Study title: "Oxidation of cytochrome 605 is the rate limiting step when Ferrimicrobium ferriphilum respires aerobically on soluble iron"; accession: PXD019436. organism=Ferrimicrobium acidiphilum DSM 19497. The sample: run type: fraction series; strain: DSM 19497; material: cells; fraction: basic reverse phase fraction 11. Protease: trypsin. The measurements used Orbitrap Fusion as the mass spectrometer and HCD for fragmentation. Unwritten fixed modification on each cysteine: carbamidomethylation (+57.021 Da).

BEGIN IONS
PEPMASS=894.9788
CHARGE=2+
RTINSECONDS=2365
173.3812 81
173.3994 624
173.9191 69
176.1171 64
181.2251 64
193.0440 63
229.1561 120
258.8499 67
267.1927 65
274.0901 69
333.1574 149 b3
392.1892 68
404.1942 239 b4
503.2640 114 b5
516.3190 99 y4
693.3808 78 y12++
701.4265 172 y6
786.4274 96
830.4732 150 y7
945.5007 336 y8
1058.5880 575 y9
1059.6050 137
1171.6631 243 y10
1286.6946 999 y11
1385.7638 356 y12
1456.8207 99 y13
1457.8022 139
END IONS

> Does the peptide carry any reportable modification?
No, there is none to report.

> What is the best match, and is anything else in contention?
{"FANAVDILDEGKDLLR": "near certain, 99%"}

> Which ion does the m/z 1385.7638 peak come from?
The annotation at m/z 1385.7638 is y12, which stands for the last 12 residues (VDILDEGKDLLR), charge 1+.

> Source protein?
Hydroxyacylglutathione hydrolase (gloB1, A0A0D8FVL8), residues 225 to 240.